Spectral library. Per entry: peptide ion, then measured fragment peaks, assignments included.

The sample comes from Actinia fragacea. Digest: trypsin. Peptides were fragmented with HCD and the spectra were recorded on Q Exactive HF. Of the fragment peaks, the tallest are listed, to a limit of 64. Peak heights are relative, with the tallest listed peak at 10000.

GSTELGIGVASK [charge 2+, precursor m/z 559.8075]
productMz:101.071, int:684;
productMz:102.056, int:1168, id:Imm-E;
productMz:110.072, int:811;
productMz:120.081, int:2593;
productMz:129.103, int:5020, id:y1-H2O;
productMz:130.087, int:1052, id:y1-NH3;
productMz:132.077, int:1647;
productMz:133.044, int:679;
productMz:136.076, int:10000;
productMz:143.082, int:656;
productMz:143.118, int:671;
productMz:147.113, int:2417, id:y1;
productMz:171.077, int:826;
productMz:171.113, int:1051;
productMz:173.129, int:1415;
productMz:175.119, int:1226;
productMz:185.092, int:614;
productMz:187.072, int:661;
productMz:199.181, int:4722;
productMz:201.123, int:835;
productMz:203.103, int:998;
productMz:210.088, int:1417;
productMz:212.103, int:816;
productMz:213.087, int:1420;
productMz:215.139, int:643;
productMz:226.082, int:1113;
productMz:226.118, int:702;
productMz:227.176, int:1553;
productMz:228.098, int:1704, id:b3-H2O;
productMz:231.098, int:1350;
productMz:234.145, int:1577, id:y2;
productMz:242.186, int:744;
productMz:243.109, int:1076;
productMz:249.124, int:750;
productMz:249.160, int:5957;
productMz:260.197, int:1167;
productMz:270.182, int:658, id:internal-IGV;
productMz:277.155, int:1477;
productMz:300.156, int:723, id:internal-ELG;
productMz:305.182, int:2355, id:y3;
productMz:314.171, int:686;
productMz:318.178, int:742;
productMz:326.171, int:690;
productMz:339.130, int:1179;
productMz:357.142, int:618, id:b4-H2O;
productMz:361.198, int:1093;
productMz:405.210, int:895;
productMz:461.272, int:2729, id:y5;
productMz:472.277, int:1348;
productMz:478.773, int:861, id:y10-H2O 2+;
productMz:565.240, int:1378;
productMz:574.356, int:901, id:y6;
productMz:615.346, int:4858;
productMz:631.377, int:5366, id:y7;
productMz:688.303, int:1101;
productMz:694.282, int:1126;
productMz:719.338, int:703;
productMz:730.374, int:851;
productMz:744.460, int:3345, id:y8;
productMz:820.392, int:698;
productMz:841.350, int:3169;
productMz:873.501, int:912, id:y9;
productMz:877.441, int:1246;
productMz:891.422, int:2825
ID confidence: 99%

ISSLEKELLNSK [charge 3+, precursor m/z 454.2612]
productMz:101.071, int:2045;
productMz:102.055, int:3154, id:Imm-E;
productMz:104.053, int:2072;
productMz:110.072, int:1042;
productMz:120.081, int:5713;
productMz:129.102, int:10000, id:y1-H2O;
productMz:130.065, int:2186;
productMz:130.087, int:1930, id:y1-NH3;
productMz:131.118, int:1427;
productMz:132.102, int:1394;
productMz:136.076, int:4058;
productMz:143.118, int:1368;
productMz:147.113, int:4062, id:y1;
productMz:157.098, int:1080;
productMz:157.134, int:1164;
productMz:159.092, int:5220;
productMz:173.129, int:8677, id:a2;
productMz:175.119, int:2117;
productMz:183.150, int:1329;
productMz:187.087, int:1254;
productMz:187.144, int:1880;
productMz:200.139, int:1405;
productMz:201.123, int:4792, id:b2;
productMz:203.103, int:1305;
productMz:215.139, int:2952;
productMz:216.098, int:2164;
productMz:225.123, int:1254;
productMz:226.082, int:1351;
productMz:228.134, int:1790;
productMz:230.150, int:1407;
productMz:234.145, int:1187, id:y2;
productMz:240.135, int:1647;
productMz:242.150, int:1886;
productMz:243.134, int:1340;
productMz:244.093, int:1805;
productMz:244.108, int:1080;
productMz:257.160, int:1071;
productMz:258.145, int:2717;
productMz:275.172, int:1378;
productMz:303.214, int:1088;
productMz:357.177, int:1683;
productMz:370.227, int:2549;
productMz:439.231, int:1143;
productMz:475.288, int:3687;
productMz:494.747, int:2339;
productMz:503.753, int:1349;
productMz:519.288, int:3738;
productMz:574.356, int:4048, id:y5;
productMz:607.308, int:1033;
productMz:608.310, int:1766;
productMz:624.344, int:1646, id:y11 2+;
productMz:650.328, int:3071;
productMz:662.374, int:1088;
productMz:664.345, int:1188;
productMz:665.441, int:2449;
productMz:703.395, int:1052, id:y6;
productMz:708.391, int:1205;
productMz:733.407, int:2244;
productMz:751.325, int:1779;
productMz:763.412, int:1230;
productMz:809.361, int:1338;
productMz:809.440, int:1155;
productMz:832.480, int:1571;
productMz:877.454, int:1415
ID confidence: 99%

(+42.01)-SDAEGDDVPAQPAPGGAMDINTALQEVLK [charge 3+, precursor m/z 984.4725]
productMz:101.072, int:1499, id:Imm-Q;
productMz:104.053, int:506, id:Imm-M;
productMz:120.081, int:512;
productMz:130.087, int:636, id:y1-NH3;
productMz:136.076, int:660;
productMz:141.102, int:827, id:internal-PA-CO;
productMz:147.113, int:1214, id:y1;
productMz:169.097, int:1174, id:internal-PA;
productMz:186.124, int:605;
productMz:187.071, int:856, id:internal-DA;
productMz:201.087, int:1995, id:internal-AE;
productMz:212.103, int:595, id:internal-PGG;
productMz:226.119, int:563, id:internal-QP;
productMz:227.067, int:2793, id:b2-H2O;
productMz:229.155, int:1135;
productMz:245.077, int:1996, id:b2;
productMz:258.108, int:629, id:internal-QE;
productMz:260.197, int:1063, id:y2;
productMz:263.139, int:3669;
productMz:283.140, int:729, id:internal-APGG;
productMz:288.120, int:2258, id:a3;
productMz:297.156, int:8198, id:internal-PAQ;
productMz:298.104, int:763, id:b3-H2O;
productMz:316.114, int:10000, id:b3;
productMz:359.265, int:1012, id:y3;
productMz:399.114, int:771;
productMz:417.125, int:2759, id:internal-EGDD;
productMz:427.145, int:922, id:b4-H2O;
productMz:437.250, int:704;
productMz:445.156, int:5317, id:b4;
productMz:448.218, int:583;
productMz:465.245, int:3477, id:internal-PAQPA;
productMz:470.151, int:776;
productMz:488.163, int:1486;
productMz:488.307, int:1174, id:y4;
productMz:502.177, int:1721, id:b5;
productMz:529.208, int:1190, id:internal-PGGAMD;
productMz:603.189, int:1344;
productMz:603.315, int:773;
productMz:616.365, int:970, id:y5;
productMz:617.204, int:658, id:b6;
productMz:714.221, int:1174, id:b7-H2O;
productMz:729.448, int:889, id:y6;
productMz:732.229, int:1284, id:b7;
productMz:800.486, int:975, id:y7;
productMz:813.284, int:516, id:b8-H2O;
productMz:820.422, int:930, id:y16-NH3 2+;
productMz:828.935, int:6318, id:y16 2+;
productMz:831.298, int:536, id:b8;
productMz:901.532, int:847, id:y8;
productMz:912.976, int:2499, id:y18 2+;
productMz:913.479, int:3303, id:y18 2+ 13C;
productMz:942.563, int:674;
productMz:967.998, int:703, id:y19-H2O 2+;
productMz:1015.579, int:2115, id:y9;
productMz:1061.053, int:1940, id:y21 2+;
productMz:1128.669, int:1189, id:y10;
productMz:1129.658, int:711;
productMz:1243.691, int:1625, id:y11;
productMz:1349.577, int:513;
productMz:1374.735, int:1030, id:y12;
productMz:1496.644, int:776;
productMz:1656.860, int:3906, id:y16;
productMz:1824.947, int:1942, id:y18
ID confidence: 99%

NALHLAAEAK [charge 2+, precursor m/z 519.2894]
productMz:102.055, int:1914, id:Imm-E;
productMz:104.053, int:848;
productMz:110.071, int:10000, id:Imm-H;
productMz:120.081, int:910;
productMz:129.102, int:7207, id:y1-H2O;
productMz:130.086, int:3901, id:y1-NH3;
productMz:133.043, int:752;
productMz:136.075, int:1793;
productMz:141.065, int:1414;
productMz:147.076, int:817;
productMz:147.112, int:6328, id:y1;
productMz:155.081, int:867;
productMz:156.076, int:912;
productMz:158.092, int:5869, id:a2;
productMz:166.061, int:781;
productMz:169.060, int:781, id:b2-NH3;
productMz:173.091, int:2422, id:internal-AE-CO;
productMz:175.118, int:1271;
productMz:186.086, int:7070, id:b2;
productMz:200.138, int:1372, id:y2-H2O;
productMz:201.086, int:2352, id:internal-AE;
productMz:201.122, int:1754, id:y2-NH3;
productMz:218.149, int:7383, id:y2;
productMz:223.154, int:1501, id:internal-LH-CO;
productMz:234.144, int:876;
productMz:240.133, int:751;
productMz:251.149, int:3796, id:internal-LH;
productMz:272.122, int:778, id:internal-AAE;
productMz:282.143, int:956, id:b3-NH3;
productMz:299.060, int:2255;
productMz:299.170, int:2397, id:b3;
productMz:322.186, int:1270, id:internal-ALH;
productMz:329.180, int:916, id:y3-H2O;
productMz:364.232, int:756, id:internal-LHL;
productMz:370.206, int:4336, id:y7 2+;
productMz:370.686, int:3425;
productMz:393.222, int:1194, id:internal-HLAA;
productMz:408.233, int:1138, id:a4;
productMz:418.225, int:1571, id:y4;
productMz:419.203, int:776, id:b4-NH3;
productMz:426.748, int:1571, id:y8 2+;
productMz:431.740, int:809;
productMz:436.228, int:3210, id:b4;
productMz:462.268, int:1197, id:y9 2+;
productMz:464.231, int:820;
productMz:467.259, int:1361;
productMz:489.264, int:4985, id:y5;
productMz:510.775, int:1094, id:precursor-NH3 2+;
productMz:521.317, int:770, id:a5;
productMz:522.264, int:2402;
productMz:549.311, int:1788, id:b5;
productMz:593.300, int:1025;
productMz:602.347, int:6406, id:y6;
productMz:620.348, int:1660, id:b6;
productMz:635.347, int:805;
productMz:643.314, int:1188;
productMz:691.384, int:1624, id:b7;
productMz:698.415, int:1682;
productMz:706.358, int:1021;
productMz:739.405, int:7329, id:y7;
productMz:740.359, int:1159;
productMz:820.427, int:1844, id:b8;
productMz:837.401, int:1184;
productMz:852.490, int:1897, id:y8
ID confidence: 99%

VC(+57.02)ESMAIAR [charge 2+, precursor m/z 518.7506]
productMz:102.055, int:1136, id:Imm-E;
productMz:104.053, int:347, id:Imm-M;
productMz:110.072, int:363;
productMz:117.103, int:3767;
productMz:120.081, int:615;
productMz:127.087, int:237;
productMz:129.103, int:1359;
productMz:130.086, int:457;
productMz:133.043, int:1466, id:Imm-C(cam);
productMz:136.076, int:5112;
productMz:143.118, int:1372;
productMz:147.113, int:674;
productMz:158.093, int:379, id:y1-NH3;
productMz:167.056, int:431;
productMz:169.097, int:681;
productMz:171.113, int:252;
productMz:175.119, int:2314, id:y1;
productMz:186.088, int:471;
productMz:199.072, int:911;
productMz:201.087, int:461;
productMz:201.124, int:254;
productMz:202.086, int:396;
productMz:203.085, int:309, id:internal-MA;
productMz:215.139, int:244;
productMz:229.130, int:413, id:y2-NH3;
productMz:232.112, int:1516, id:a2;
productMz:237.135, int:337;
productMz:240.134, int:300;
productMz:243.080, int:1552;
productMz:246.156, int:3411, id:y2;
productMz:260.106, int:2722, id:b2;
productMz:262.086, int:1437, id:internal-C(+57.02)E-CO;
productMz:265.118, int:2778;
productMz:290.080, int:1429, id:internal-C(+57.02)E;
productMz:290.117, int:313, id:internal-SMA;
productMz:293.113, int:1490;
productMz:298.140, int:478;
productMz:299.062, int:1526;
productMz:308.172, int:334;
productMz:317.128, int:640;
productMz:342.214, int:284, id:y3-NH3;
productMz:344.976, int:343;
productMz:359.028, int:261;
productMz:359.102, int:362, id:internal-C(+57.02)ES-H2O;
productMz:359.240, int:831, id:y3;
productMz:364.150, int:248;
productMz:377.112, int:753, id:internal-C(+57.02)ES;
productMz:389.148, int:317, id:b3;
productMz:415.037, int:274;
productMz:419.159, int:265, id:internal-ESMA;
productMz:430.277, int:2146, id:y4;
productMz:432.220, int:596;
productMz:460.209, int:1133, id:y8-H2O 2+;
productMz:469.215, int:633, id:y8 2+;
productMz:545.305, int:1065;
productMz:561.317, int:1565, id:y5;
productMz:648.349, int:7407, id:y6;
productMz:674.345, int:884;
productMz:745.382, int:3762;
productMz:759.381, int:964, id:y7-H2O;
productMz:777.391, int:10000, id:y7;
productMz:856.411, int:276;
productMz:874.424, int:969;
productMz:937.421, int:3445, id:y8
ID confidence: 99%